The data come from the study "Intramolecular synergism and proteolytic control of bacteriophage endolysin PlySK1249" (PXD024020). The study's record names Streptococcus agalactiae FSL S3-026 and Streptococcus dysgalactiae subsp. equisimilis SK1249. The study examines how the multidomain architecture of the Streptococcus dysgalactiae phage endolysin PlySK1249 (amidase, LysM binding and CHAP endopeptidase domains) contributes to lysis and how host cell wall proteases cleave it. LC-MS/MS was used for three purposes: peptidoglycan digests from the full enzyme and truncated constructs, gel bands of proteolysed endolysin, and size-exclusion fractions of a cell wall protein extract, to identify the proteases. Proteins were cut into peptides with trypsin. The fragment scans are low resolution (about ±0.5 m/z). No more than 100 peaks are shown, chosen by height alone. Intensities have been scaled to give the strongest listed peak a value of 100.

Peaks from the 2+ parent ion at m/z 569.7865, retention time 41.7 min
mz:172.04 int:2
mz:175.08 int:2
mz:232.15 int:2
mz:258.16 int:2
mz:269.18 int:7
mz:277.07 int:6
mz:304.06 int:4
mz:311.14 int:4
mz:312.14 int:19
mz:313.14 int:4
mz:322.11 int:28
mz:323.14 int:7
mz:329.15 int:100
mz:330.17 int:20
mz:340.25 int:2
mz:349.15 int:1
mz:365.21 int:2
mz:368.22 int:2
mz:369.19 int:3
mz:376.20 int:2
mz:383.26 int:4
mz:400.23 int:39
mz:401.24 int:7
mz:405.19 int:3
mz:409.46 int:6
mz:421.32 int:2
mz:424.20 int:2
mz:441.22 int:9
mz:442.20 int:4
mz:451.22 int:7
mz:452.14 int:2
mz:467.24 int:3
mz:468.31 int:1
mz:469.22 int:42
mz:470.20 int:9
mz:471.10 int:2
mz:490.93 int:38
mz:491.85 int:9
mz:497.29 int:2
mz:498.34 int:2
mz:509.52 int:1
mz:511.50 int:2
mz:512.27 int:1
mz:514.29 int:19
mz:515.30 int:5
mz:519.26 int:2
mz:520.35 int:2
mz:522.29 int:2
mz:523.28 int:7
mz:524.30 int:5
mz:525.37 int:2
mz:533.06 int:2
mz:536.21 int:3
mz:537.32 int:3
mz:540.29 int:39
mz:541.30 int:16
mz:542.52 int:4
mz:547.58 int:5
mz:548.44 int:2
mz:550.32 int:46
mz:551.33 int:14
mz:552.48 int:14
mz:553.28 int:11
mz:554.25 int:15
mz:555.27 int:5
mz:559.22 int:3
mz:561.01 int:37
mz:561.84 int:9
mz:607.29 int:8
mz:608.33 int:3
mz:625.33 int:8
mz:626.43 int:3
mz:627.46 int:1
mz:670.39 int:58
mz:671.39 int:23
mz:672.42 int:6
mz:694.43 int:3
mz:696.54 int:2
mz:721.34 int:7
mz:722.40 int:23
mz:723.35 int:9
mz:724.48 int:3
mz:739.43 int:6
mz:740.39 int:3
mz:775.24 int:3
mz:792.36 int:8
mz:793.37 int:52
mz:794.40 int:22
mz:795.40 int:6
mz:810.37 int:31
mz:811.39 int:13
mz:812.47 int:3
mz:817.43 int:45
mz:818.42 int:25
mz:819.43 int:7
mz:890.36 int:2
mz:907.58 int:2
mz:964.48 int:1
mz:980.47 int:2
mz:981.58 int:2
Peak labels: 329.15 y3, 670.39 y7, 793.37 b8-NH3, 550.32 b5-H2O, 817.43 y8, 469.22 b4, 400.23 y4, 490.93 y9++, 561.01 parent-H2O++, 810.37 b8, 322.11 b3, 818.42 y8 iso1, 722.40 b7-NH3, 671.39 y7 iso1, 794.40 b8-NH3 iso1, 514.29 y5, 312.14 y3-NH3, 554.25 y6-NH3, 551.33 b5-H2O iso1, 811.39 b8 iso1, 470.20 b4 iso1, 441.22 a4, 723.35 b7-NH3 iso1, 625.33 b6, 607.29 b6-H2O, 792.36 b8-H2O, 401.24 y4 iso1, 451.22 b4-H2O, 721.34 b7-H2O, 739.43 b7, 555.27 y6-NH3 iso1, 515.30 y5 iso1, 311.14 y3-H2O, 383.26 y4-NH3, 304.06 b3-H2O, 608.33 b6-H2O iso1, 626.43 b6 iso1, 740.39 b7 iso1, 232.15 y2, 519.26 y10++, 452.14 b4-H2O iso1, 980.47 y9, 981.58 y9 iso1, 175.08 y1, 964.48 b10
Top hit: TGYFVGNAPGR
Probability: 99%
Molecular formula: C51H75N15O15; Calculated mass: 1137.5567 Da; Matched intensity: 75%; Cleavages seen: 9 of 10; Protein: Mid-cell-anchored protein Z (mapZ, A0A0H1UCY4); Precursor neutral mass: 1137.558 Da; Order not shown by the fragments: V5-G6